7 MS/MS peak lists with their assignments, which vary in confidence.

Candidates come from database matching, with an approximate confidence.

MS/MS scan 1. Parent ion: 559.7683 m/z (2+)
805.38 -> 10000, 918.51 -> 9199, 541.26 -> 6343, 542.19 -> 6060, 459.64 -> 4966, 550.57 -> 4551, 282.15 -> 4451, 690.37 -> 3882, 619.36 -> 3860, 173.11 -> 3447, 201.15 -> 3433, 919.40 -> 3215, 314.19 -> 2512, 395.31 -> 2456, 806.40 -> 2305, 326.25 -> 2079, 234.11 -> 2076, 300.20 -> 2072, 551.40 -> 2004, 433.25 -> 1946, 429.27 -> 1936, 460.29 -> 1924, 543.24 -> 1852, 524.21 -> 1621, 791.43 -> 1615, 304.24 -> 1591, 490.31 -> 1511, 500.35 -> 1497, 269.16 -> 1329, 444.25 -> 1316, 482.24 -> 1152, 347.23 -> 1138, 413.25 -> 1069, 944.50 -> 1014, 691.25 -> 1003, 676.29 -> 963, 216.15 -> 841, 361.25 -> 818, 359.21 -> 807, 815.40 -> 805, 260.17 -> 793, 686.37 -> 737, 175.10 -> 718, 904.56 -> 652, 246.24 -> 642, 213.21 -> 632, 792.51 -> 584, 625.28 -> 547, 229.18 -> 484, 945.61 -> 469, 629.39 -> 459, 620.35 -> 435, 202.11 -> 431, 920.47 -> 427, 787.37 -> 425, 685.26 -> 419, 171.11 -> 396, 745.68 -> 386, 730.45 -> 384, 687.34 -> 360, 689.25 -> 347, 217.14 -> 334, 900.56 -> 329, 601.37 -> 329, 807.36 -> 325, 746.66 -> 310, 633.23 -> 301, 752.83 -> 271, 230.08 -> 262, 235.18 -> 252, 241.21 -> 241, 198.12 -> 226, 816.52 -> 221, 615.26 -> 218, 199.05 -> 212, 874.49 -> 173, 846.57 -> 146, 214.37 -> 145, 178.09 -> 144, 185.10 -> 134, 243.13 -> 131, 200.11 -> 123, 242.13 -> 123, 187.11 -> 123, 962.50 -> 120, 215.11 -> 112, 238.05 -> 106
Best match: SLLDAE(+57.02)EER [0.50]; or SLLDAEE(+57.02)ER [0.25]
The peaks do not settle the modification site.
Fragment assignments (first sequence):
m/z 173.11: a2
m/z 175.10: y1
m/z 201.15: b2
m/z 304.24: y2
m/z 314.19: b3
m/z 429.27: b4
m/z 433.25: y3
m/z 459.64: y7^2+
m/z 482.24: b5-H2O
m/z 500.35: b5
m/z 550.57: prec-H2O^2+
m/z 601.37: y4-H2O
m/z 619.36: y4
m/z 620.35: y4 isotope
m/z 686.37: b6
m/z 687.34: b6 isotope
m/z 690.37: y5
m/z 691.25: y5 isotope
m/z 787.37: y6-H2O
m/z 805.38: y6
m/z 806.40: y6 isotope
m/z 815.40: b7
m/z 816.52: b7 isotope
m/z 918.51: y7
m/z 919.40: y7 isotope
m/z 944.50: b8
m/z 945.61: b8 isotope

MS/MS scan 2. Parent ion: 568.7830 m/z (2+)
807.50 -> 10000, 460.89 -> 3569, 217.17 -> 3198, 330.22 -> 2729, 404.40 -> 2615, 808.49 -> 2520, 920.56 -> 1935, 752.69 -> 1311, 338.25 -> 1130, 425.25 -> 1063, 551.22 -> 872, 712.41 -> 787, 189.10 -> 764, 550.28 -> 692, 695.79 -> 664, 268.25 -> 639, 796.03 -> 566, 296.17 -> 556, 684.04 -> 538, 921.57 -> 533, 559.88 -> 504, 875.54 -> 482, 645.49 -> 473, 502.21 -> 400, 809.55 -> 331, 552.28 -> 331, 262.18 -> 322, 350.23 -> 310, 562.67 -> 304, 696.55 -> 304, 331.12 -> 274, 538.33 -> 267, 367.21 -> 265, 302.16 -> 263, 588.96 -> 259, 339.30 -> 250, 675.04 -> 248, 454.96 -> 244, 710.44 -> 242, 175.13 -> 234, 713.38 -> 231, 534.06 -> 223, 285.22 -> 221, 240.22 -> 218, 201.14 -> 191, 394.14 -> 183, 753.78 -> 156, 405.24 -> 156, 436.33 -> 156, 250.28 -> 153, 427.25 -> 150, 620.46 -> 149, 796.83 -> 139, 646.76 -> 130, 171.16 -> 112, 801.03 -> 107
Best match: SELPD(+57.02)IYSR [0.90]
Fragment assignments:
m/z 175.13: y1
m/z 189.10: a2
m/z 217.17: b2
m/z 262.18: y2
m/z 302.16: a3
m/z 330.22: b3
m/z 404.40: y6^2+
m/z 425.25: y3
m/z 427.25: b4
m/z 460.89: y7^2+
m/z 538.33: y4
m/z 559.88: prec-H2O^2+
m/z 710.44: y5
m/z 712.41: b6
m/z 713.38: b6 isotope
m/z 807.50: y6
m/z 808.49: y6 isotope
m/z 875.54: b7
m/z 920.56: y7
m/z 921.57: y7 isotope

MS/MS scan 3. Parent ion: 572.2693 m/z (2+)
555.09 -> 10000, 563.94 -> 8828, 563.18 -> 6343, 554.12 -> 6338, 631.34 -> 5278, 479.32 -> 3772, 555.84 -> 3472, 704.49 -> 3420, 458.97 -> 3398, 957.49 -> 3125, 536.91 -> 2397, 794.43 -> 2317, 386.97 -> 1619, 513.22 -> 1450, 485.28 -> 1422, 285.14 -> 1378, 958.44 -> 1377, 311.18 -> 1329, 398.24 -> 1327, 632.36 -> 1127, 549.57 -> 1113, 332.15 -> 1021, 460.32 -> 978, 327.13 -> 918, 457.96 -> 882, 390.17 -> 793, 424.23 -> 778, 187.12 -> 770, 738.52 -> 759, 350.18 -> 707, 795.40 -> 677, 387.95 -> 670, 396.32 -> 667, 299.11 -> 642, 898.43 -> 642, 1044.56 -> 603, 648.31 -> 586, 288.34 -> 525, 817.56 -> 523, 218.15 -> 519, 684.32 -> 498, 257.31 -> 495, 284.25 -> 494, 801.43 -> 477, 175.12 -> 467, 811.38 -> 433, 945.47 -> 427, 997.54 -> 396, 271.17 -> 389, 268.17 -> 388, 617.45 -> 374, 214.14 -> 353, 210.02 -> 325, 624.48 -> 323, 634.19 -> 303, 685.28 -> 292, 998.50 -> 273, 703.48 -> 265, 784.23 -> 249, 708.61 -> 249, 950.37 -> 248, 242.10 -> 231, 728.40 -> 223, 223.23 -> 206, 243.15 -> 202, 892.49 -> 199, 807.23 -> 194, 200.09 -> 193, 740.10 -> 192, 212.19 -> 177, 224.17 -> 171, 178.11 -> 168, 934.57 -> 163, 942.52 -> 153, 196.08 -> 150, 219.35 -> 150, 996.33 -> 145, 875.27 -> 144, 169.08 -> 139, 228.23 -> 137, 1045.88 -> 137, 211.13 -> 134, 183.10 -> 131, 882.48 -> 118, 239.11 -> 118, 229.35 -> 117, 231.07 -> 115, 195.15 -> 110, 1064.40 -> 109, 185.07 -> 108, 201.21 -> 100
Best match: VSYYGNPTS(+27.99)K [0.55]; or VSYYGNPT(+27.99)SK [0.35]
The peaks do not settle the modification site.
Fragment assignments (first sequence):
m/z 187.12: b2
m/z 332.15: b3-H2O
m/z 350.18: b3
m/z 460.32: y4
m/z 479.32: y8^2+
m/z 485.28: a4
m/z 513.22: b4
m/z 563.18: prec-H2O^2+
m/z 631.34: y6
m/z 632.36: y6 isotope
m/z 684.32: b6
m/z 685.28: b6 isotope
m/z 794.43: y7
m/z 795.40: y7 isotope
m/z 882.48: b8
m/z 957.49: y8
m/z 958.44: y8 isotope
m/z 997.54: b9
m/z 998.50: b9 isotope
m/z 1044.56: y9

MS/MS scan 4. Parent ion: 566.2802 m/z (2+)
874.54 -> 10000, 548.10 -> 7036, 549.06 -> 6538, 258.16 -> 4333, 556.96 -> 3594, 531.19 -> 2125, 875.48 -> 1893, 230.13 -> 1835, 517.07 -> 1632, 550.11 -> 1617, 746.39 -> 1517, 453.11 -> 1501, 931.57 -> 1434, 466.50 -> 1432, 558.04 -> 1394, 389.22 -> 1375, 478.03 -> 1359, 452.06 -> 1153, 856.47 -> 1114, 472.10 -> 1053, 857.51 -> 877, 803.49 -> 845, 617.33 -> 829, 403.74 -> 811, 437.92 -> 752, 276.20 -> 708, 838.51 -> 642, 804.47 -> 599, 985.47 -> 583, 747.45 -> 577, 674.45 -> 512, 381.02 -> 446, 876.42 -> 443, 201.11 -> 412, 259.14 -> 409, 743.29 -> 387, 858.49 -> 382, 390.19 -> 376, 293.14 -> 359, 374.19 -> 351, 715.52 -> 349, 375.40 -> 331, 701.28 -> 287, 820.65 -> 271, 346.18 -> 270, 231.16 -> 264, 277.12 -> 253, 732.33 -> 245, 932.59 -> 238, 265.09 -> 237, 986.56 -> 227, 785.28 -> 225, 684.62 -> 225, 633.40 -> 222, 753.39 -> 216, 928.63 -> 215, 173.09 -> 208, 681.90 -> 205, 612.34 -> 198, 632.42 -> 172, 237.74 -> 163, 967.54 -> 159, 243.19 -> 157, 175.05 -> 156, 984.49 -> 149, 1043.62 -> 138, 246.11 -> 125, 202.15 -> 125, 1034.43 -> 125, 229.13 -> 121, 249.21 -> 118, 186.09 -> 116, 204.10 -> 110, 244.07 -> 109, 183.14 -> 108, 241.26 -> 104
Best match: AE(+57.02)QEDIIEK [0.45]; or AEQED(+57.02)IIEK [0.20]; or AEQE(+57.02)DIIEK [0.05]
The peaks do not settle the modification site.
Fragment assignments (first sequence):
m/z 230.13: a2
m/z 258.16: b2
m/z 276.20: y2
m/z 389.22: y3
m/z 390.19: y3 isotope
m/z 437.92: y7^2+
m/z 556.96: prec-H2O^2+
m/z 617.33: y5
m/z 743.29: b6
m/z 746.39: y6
m/z 747.45: y6 isotope
m/z 838.51: b7-H2O
m/z 856.47: b7
m/z 874.54: y7
m/z 875.48: y7 isotope
m/z 985.47: b8
m/z 986.56: b8 isotope

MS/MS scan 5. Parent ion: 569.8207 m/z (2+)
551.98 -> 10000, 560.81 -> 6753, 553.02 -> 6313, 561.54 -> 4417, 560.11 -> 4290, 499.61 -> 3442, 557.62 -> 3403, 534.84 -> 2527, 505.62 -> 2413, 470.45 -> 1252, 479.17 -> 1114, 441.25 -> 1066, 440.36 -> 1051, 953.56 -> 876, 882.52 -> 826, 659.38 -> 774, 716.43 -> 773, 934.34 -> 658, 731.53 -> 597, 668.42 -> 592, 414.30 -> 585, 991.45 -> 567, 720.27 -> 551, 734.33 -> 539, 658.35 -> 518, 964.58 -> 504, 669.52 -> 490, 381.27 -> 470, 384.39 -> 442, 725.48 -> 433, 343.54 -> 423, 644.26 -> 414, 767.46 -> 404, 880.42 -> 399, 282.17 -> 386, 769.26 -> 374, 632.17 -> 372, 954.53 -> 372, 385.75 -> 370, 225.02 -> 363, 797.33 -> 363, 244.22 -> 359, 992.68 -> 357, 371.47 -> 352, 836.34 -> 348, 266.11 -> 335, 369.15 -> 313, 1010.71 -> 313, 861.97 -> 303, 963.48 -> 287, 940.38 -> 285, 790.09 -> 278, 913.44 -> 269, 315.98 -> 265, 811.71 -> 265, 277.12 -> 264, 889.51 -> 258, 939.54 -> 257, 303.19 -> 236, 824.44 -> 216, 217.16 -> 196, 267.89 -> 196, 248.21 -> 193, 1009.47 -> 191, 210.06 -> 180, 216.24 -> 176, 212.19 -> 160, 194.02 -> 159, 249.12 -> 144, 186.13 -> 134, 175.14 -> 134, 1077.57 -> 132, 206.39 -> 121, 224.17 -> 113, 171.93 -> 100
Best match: KAD(+57.02)VDLHKR [0.50]; or KADVD(+57.02)LHKR [0.25]
The peaks do not settle the modification site.
Fragment assignments (first sequence):
m/z 175.14: y1
m/z 303.19: y2
m/z 440.36: y3
m/z 470.45: y7^2+
m/z 505.62: y8^2+
m/z 560.81: prec-H2O^2+
m/z 668.42: y5
m/z 767.46: y6
m/z 836.34: b7
m/z 939.54: y7
m/z 964.58: b8
m/z 1010.71: y8

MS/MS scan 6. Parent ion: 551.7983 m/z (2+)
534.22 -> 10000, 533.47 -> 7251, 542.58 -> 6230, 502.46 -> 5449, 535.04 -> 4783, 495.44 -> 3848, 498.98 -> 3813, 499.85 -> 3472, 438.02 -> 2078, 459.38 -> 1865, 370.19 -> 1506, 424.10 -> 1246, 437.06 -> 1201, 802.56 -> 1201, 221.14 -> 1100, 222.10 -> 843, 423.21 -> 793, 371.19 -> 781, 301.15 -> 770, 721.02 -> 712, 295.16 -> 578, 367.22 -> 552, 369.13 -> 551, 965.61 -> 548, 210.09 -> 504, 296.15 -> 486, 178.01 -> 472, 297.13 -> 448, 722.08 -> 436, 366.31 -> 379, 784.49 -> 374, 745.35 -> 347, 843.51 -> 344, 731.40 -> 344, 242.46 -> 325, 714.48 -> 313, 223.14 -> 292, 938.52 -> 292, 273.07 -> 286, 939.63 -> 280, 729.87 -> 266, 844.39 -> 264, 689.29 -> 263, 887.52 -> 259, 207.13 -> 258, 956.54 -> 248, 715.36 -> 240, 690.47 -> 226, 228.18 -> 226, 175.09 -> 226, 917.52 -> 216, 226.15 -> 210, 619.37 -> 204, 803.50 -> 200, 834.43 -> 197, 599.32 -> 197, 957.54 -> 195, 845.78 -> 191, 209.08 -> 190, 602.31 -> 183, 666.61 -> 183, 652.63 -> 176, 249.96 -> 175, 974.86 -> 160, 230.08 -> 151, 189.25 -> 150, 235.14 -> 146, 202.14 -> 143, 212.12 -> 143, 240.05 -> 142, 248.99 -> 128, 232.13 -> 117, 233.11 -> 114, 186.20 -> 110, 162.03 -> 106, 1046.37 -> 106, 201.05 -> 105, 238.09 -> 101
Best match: HYLED(+57.02)KLK [0.20]; or HYLE(+57.02)DKLK [0.20]
The peaks do not settle the modification site.
Fragment assignments (first sequence):
m/z 273.07: a2
m/z 301.15: b2
m/z 370.19: y3-H2O
m/z 542.58: prec-H2O^2+
m/z 784.49: y6-H2O
m/z 802.56: y6
m/z 803.50: y6 isotope
m/z 843.51: b6
m/z 938.52: b7-H2O
m/z 956.54: b7
m/z 957.54: b7 isotope
m/z 965.61: y7

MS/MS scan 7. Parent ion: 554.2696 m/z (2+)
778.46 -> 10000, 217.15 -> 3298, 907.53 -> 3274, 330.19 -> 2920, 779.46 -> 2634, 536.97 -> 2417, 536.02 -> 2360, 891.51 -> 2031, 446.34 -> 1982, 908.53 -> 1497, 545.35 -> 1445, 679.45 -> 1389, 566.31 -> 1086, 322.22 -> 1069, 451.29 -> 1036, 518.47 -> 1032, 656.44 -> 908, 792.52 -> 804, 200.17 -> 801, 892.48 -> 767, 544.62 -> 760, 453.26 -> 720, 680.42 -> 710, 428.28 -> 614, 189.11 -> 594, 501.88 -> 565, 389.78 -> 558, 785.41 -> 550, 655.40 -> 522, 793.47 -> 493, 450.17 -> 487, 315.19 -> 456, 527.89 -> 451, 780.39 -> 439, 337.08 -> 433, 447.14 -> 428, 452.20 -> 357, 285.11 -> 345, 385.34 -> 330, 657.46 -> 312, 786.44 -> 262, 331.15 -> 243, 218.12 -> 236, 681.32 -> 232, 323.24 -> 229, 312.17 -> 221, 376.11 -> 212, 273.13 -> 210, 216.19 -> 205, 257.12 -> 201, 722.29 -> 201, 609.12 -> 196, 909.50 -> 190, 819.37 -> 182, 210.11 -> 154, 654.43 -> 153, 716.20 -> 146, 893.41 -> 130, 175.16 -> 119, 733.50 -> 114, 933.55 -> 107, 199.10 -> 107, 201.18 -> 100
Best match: SELPDIYS(+27.99)R [0.90]
Fragment assignments:
m/z 175.16: y1
m/z 189.11: a2
m/z 199.10: b2-H2O
m/z 217.15: b2
m/z 273.13: y2-NH3
m/z 312.17: b3-H2O
m/z 330.19: b3
m/z 389.78: y6^2+
m/z 446.34: y7^2+
m/z 453.26: y3
m/z 545.35: prec-H2O^2+
m/z 566.31: y4
m/z 655.40: b6
m/z 778.46: y6
m/z 779.46: y6 isotope
m/z 891.51: y7
m/z 892.48: y7 isotope
m/z 933.55: b8

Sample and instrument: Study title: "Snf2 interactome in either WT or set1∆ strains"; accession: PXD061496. The specimen is from Saccharomyces cerevisiae. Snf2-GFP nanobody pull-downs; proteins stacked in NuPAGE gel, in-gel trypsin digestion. The digest was prepared with trypsin. The mass spectrometer was Orbitrap Fusion. Fragments were measured at unit resolution, so match them within 0.5 m/z.